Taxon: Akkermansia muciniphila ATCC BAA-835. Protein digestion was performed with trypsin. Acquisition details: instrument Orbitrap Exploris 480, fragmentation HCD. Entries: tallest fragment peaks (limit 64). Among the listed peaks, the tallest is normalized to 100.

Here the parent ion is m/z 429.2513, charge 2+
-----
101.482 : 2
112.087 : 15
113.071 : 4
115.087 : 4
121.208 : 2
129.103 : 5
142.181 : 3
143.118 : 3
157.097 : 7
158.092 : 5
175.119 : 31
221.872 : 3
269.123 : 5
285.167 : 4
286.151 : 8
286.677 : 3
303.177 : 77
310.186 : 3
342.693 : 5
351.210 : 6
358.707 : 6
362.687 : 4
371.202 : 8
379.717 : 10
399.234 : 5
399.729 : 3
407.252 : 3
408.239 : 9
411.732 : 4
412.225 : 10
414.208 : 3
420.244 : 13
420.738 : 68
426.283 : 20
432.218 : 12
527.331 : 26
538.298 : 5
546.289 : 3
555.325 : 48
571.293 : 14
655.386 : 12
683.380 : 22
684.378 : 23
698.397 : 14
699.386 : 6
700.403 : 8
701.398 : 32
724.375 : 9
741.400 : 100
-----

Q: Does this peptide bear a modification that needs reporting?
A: No, none to report.

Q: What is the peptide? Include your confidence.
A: VGLREQR
Confidence: confident, 99%

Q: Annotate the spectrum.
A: {"y6-NH3": 741.400, "y2": 303.177, "precursor-NH3 2+": 420.738, "b5": 555.325, "y5": 701.398, "y1": 175.119, "a5": 527.331, "y5-NH3": 684.378, "b6": 683.380, "b4": 426.283, "Imm-R-NH3": 112.087, "y4-NH3": 571.293, "precursor-H2O 2+": 420.244, "y3": 432.218, "a6": 655.386, "y6 2+": 379.717, "y2-NH3": 286.151, "y6-NH3 2+": 371.202, "b2": 157.097, "y5 2+": 351.210, "a2": 129.103, "int. LRE": 399.234, "y5-NH3 2+": 342.693, "y1-NH3": 158.092, "b5-NH3": 538.298, "y2-H2O": 285.167, "y3-H2O": 414.208}

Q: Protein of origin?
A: Uncharacterized protein (Amuc_1473, B2UL22), residues 367 to 373.